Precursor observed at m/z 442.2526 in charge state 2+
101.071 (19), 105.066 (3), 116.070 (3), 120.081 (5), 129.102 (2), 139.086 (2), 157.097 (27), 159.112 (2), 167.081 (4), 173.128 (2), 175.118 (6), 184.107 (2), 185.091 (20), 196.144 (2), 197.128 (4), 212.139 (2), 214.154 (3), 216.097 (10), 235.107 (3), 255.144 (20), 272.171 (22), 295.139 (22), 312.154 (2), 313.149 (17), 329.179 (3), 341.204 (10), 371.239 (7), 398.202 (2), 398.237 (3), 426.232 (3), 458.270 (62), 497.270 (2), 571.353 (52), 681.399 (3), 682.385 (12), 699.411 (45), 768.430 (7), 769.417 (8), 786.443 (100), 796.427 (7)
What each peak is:
175.118,y(1) +R
272.171,y(2) +P
371.239,y(3) +V
458.270,y(4) +S
571.353,y(5) +I
699.411,y(6) +Q
786.443,y(7) +S
185.091,b(2) +PS
313.149,b(3) +Q
426.232,b(4) +I
255.144,y(2)-NH3
681.399,y(6)-H2O
682.385,y(6)-NH3
341.204,y(6)-H2O^2
768.430,y(7)-H2O
769.417,y(7)-NH3
167.081,b(2)-H2O
295.139,b(3)-H2O
157.097,a(2)
398.237,a(4)
197.128,internal VP
216.097,internal SQ
329.179,internal SQI
101.071,immonium Q
Sequence: PSQISVPR
Conf.: 0.99
Chemical formula: C38H66N12O12
Theoretical neutral mass: 882.4923 Da
Explained intensity: 92%
Bond coverage: 7 of 7
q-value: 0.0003
Peptide ends: one end was not made by the enzyme

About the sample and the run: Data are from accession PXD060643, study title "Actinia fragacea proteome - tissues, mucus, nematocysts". The sample analysed here came from Actinia fragacea. Sample conditions: extract: SDT buffer protein extract, trypsin digest. Digestion protease: trypsin. Fragmentation was carried out by HCD, with Q Exactive HF as the instrument.